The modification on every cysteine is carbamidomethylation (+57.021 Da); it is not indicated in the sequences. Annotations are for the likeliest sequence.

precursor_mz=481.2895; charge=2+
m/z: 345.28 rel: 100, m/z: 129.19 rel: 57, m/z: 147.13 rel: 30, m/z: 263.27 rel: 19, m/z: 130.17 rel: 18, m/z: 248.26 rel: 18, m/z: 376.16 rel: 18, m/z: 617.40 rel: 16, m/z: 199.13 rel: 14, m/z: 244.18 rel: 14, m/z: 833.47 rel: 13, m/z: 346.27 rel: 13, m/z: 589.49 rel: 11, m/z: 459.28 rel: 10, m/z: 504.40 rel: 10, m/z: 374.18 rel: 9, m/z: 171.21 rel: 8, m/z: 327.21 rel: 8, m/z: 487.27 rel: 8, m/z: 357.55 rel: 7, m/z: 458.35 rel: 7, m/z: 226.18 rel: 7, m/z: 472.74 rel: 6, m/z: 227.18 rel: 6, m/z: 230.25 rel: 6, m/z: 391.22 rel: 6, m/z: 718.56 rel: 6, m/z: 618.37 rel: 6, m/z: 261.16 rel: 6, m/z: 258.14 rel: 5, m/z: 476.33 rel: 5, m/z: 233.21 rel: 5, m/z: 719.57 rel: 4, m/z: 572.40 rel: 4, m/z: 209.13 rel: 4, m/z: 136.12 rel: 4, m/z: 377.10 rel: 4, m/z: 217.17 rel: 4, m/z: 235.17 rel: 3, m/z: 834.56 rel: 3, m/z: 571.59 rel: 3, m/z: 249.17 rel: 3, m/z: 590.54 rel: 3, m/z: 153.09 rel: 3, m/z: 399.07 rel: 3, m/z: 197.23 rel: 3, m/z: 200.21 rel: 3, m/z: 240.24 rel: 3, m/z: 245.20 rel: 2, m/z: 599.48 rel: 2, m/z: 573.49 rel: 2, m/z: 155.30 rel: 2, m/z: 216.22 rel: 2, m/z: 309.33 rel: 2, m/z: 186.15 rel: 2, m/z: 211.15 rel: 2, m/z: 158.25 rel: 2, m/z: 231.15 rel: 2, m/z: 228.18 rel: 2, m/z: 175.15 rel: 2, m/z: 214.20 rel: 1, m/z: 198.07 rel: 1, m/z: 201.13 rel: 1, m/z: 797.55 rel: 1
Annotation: 147.13 is y1 +K, 244.18 is y2 +P, 504.40 is y4 +FI, 617.40 is y5 +L, 309.33 is y5(2+), 833.47 is y7 +ES, 258.14 is b2 +KE, 345.28 is b3 +S, 458.35 is b4 +L, 718.56 is b6 +FI, 129.19 is y1-18, 226.18 is y2-18, 487.27 is y4-17, 599.48 is y5-18, 240.24 is b2-18, 327.21 is b3-18, 797.55 is b7-18, 230.25 is a2, 618.37 is y5 isotope, 834.56 is y7 isotope
Top hit: KESLFIPK (98%)
PTMs: none
Molecular formula: C46H76N10O12
Error: +0.0 ppm
Intensity explained: 55%
Cleavages seen: 6 of 7
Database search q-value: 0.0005

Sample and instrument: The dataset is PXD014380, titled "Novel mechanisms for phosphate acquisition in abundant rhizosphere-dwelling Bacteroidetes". The biological material was derived from Flavobacterium sp. 316. Conditions of this sample: strain: DSM2064 (UW101); treatment: phosphate replete; dose: 1.4 mM KH2PO4; medium: Minimal A medium with glucose. Digest: trypsin. Measured on Orbitrap Fusion ETD. Expect fragment mass errors of up to 0.5 m/z.